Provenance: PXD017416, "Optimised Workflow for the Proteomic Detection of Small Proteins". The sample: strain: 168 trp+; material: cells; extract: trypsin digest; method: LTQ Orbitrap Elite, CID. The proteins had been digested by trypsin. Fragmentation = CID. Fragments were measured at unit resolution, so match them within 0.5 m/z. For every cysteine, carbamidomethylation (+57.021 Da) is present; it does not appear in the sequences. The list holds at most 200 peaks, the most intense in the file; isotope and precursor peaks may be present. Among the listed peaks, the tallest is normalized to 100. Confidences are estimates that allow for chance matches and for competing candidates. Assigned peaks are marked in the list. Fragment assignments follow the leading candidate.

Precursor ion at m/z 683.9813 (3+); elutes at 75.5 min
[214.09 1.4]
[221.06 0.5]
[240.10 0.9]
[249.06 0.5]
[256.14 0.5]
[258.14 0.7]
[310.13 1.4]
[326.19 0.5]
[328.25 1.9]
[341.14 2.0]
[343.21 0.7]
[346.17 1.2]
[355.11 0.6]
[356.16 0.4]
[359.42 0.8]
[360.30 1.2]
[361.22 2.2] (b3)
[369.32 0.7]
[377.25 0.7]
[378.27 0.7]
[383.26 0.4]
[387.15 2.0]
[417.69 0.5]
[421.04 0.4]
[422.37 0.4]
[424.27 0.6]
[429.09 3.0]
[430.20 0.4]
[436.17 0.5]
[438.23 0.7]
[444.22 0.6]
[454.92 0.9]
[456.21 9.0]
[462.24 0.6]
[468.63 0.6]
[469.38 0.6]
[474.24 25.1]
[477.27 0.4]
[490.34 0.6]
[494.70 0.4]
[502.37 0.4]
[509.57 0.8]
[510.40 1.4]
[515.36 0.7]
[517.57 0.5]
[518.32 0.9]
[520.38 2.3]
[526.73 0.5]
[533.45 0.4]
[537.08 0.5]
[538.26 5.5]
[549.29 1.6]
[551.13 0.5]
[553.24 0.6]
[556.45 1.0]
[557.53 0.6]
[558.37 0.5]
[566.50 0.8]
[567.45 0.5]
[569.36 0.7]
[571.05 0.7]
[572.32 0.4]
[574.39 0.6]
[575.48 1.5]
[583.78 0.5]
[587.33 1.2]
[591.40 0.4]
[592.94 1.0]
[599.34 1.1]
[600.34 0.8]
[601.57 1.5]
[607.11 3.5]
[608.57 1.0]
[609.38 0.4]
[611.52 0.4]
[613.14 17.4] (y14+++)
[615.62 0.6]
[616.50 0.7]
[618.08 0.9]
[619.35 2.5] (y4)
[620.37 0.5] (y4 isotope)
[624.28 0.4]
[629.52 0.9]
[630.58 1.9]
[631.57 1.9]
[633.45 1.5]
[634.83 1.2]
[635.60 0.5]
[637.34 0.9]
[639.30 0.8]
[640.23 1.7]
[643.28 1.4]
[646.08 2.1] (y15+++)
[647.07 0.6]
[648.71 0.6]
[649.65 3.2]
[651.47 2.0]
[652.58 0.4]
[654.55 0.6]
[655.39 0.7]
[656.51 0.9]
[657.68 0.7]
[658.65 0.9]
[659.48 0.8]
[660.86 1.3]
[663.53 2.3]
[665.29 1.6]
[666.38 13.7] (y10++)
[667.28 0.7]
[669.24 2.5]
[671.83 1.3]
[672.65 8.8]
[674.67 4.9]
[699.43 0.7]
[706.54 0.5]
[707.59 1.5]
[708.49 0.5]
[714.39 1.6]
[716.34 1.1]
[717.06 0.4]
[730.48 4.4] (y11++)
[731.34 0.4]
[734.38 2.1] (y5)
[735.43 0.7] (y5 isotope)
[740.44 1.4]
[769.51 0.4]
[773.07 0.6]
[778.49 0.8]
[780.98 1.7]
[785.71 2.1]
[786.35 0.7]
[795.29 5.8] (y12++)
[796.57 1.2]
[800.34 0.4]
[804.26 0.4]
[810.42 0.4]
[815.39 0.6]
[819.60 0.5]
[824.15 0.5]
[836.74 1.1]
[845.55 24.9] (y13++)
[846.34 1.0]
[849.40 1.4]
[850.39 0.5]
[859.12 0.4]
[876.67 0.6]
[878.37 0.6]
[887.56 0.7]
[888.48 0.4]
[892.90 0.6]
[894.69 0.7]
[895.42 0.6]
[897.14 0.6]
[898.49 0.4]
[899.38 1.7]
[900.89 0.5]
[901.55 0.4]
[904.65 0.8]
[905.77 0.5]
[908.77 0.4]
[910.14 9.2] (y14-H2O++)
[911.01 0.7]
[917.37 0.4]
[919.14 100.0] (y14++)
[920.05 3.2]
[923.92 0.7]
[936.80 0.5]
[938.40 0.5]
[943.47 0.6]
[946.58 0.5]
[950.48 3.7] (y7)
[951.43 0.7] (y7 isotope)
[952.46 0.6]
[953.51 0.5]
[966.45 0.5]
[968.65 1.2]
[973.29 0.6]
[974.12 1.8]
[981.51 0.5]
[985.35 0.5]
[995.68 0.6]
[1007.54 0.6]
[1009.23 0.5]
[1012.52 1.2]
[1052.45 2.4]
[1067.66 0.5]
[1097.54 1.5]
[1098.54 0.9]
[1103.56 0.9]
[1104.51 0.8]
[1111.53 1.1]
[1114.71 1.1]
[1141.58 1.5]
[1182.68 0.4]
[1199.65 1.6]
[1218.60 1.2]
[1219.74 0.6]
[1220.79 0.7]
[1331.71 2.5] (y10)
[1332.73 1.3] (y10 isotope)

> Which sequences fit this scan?
NVFTEKPHFTDDEWER - 0.99

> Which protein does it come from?
Inosose dehydratase (iolE, P42416), residues 118 to 133.

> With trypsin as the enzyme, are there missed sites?
Zero.

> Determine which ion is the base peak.
m/z 919.14 = y14++; the last 14 residues (FTEKPHFTDDEWER), charge 2+.